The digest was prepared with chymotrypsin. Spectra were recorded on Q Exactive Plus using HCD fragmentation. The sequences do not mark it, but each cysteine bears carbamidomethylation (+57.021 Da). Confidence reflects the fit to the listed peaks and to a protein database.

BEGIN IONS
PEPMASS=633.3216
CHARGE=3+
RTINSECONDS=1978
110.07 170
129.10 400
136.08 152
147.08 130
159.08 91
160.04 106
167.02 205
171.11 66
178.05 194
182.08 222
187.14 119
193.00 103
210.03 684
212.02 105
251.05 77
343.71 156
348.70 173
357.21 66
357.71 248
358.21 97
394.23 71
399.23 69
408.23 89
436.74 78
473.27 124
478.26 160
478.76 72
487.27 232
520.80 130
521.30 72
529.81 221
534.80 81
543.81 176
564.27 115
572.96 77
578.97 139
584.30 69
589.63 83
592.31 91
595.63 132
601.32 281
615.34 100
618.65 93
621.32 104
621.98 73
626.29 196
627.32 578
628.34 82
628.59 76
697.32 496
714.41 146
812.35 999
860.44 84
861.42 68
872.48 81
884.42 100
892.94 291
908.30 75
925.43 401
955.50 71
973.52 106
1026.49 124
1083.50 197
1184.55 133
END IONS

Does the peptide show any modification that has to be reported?
No modifications to list.

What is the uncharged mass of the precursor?
Taking the proton mass 1.00728 off the m/z and then multiplying by 3 gives 1896.943 Da.

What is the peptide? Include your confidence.
* IGCRKVTGTLDANRSSY: 99%

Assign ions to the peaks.
812.35,y7
627.32,precursor-H2O(3+)
697.32,y6
925.43,y8
892.94,y16(2+)
601.32,b11(2+)
357.71,b6(2+)
487.27,b9(2+)
182.08,y1
1083.50,y10
626.29,y5
543.81,b10(2+)
348.70,b6-H2O(2+)
478.26,b9-H2O(2+)
136.08,imm Y
714.41,b6
1184.55,y11
595.63,y16(3+)
1026.49,y9
973.52,b9
884.42,y16-NH3(2+)
615.34,b5
592.31,b11-H2O(2+)
159.08,internal-TG
408.23,b7(2+)
872.48,b8
534.80,b10-H2O(2+)
436.74,b8(2+)
478.76,b9-NH3(2+)
399.23,b7-H2O(2+)
171.11,b2